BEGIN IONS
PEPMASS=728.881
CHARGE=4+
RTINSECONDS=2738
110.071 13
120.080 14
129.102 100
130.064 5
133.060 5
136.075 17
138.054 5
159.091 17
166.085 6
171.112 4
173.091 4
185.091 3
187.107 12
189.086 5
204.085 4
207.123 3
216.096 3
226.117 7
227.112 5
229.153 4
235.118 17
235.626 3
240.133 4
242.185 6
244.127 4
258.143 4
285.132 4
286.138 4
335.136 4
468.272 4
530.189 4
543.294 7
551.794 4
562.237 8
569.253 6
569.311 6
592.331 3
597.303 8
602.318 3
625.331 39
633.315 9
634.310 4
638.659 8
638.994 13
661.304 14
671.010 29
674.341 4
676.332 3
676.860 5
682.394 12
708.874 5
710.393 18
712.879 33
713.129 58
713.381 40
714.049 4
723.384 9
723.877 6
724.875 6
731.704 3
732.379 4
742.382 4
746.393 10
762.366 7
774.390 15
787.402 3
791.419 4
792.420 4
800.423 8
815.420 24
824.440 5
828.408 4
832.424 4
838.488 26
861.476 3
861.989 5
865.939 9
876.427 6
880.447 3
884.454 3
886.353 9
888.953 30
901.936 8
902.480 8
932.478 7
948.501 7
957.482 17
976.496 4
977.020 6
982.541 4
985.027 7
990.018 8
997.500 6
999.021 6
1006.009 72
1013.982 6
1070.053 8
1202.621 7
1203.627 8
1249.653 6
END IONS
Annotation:
| m/z | ion |
|---|---|
| 110.07 | immonium H |
| 120.08 | immonium F |
| 159.09 | immonium W |
| 166.09 | y1 |
| 227.11 | b2-NH3 |
| 562.24 | b5 |
| 625.33 | y9 2+ |
| 633.32 | a6 |
| 638.66 | y14 3+ |
| 638.99 | y14 3+ iso1 |
| 661.30 | b6 |
| 671.01 | y15 3+ |
| 710.39 | b7-CH4SO |
| 712.88 | parent-CH4SO 4+ |
| 713.13 | parent-CH4SO 4+ iso1 |
| 713.38 | parent-CH4SO 4+ iso2 |
| 746.39 | a7 |
| 762.37 | internal PHFHKD |
| 774.39 | b7 |
| 815.42 | y12 2+ |
| 832.42 | b14 2+ |
| 838.49 | b8-CH4SO |
| 880.45 | y13-NH3 2+ |
| 888.95 | y13 2+ |
| 902.48 | b8 |
| 957.48 | y14 2+ |
| 997.50 | y15-NH3 2+ |
| 1006.01 | y15 2+ |
| 1070.05 | y16 2+ |
| 1249.65 | y9 |
Assignment: SRNGM[+15.9949]VLKPHFHKDWQRRVATWF [0.90]
Modifications: oxidation on M5
Intensity explained: 54%
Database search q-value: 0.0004
Organism: Homo sapiens
Residues whose order the peaks leave open: S1-M5, H12-D14, W15-W22

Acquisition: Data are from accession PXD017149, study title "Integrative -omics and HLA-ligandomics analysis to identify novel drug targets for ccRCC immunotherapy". The sample was obtained from Homo sapiens. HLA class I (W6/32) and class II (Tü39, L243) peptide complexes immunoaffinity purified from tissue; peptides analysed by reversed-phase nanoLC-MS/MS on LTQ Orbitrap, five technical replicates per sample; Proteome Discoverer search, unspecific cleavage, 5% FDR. Sample details: material: tumor tissue; clinical group: clear cell renal cell carcinoma; extract: HLA class II peptides (Tü39 and L243 immunoprecipitation). Proteolytic digestion was not part of the sample preparation. Peptides were fragmented with HCD and the spectra were recorded on LTQ Orbitrap.